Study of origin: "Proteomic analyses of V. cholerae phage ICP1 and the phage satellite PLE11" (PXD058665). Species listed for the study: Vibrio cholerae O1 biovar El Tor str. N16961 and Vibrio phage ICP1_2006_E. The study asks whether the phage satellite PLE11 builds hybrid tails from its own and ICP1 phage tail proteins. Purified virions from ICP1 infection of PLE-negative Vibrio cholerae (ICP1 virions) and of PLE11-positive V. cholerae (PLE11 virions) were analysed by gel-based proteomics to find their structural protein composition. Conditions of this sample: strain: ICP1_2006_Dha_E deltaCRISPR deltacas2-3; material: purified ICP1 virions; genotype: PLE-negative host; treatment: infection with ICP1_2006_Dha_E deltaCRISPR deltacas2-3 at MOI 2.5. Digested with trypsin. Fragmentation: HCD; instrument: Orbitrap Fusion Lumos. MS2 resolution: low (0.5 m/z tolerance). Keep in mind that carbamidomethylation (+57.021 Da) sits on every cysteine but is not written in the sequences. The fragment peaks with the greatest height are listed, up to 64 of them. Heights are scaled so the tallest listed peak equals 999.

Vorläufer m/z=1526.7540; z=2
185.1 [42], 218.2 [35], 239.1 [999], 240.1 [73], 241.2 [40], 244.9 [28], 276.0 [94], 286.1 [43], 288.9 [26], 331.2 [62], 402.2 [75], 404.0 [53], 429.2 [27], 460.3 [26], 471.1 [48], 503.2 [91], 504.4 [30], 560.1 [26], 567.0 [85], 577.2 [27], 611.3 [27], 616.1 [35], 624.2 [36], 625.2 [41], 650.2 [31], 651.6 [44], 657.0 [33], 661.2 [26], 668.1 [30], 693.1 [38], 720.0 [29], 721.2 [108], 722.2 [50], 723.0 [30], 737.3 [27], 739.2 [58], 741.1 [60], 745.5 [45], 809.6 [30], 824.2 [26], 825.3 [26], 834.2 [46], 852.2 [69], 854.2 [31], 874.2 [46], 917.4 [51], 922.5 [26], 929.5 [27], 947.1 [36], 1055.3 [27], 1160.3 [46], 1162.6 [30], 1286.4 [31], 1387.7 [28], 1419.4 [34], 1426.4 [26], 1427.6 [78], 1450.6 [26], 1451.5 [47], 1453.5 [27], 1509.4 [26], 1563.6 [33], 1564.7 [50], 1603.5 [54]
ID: no confident match
Observed mass: 3051.493 Da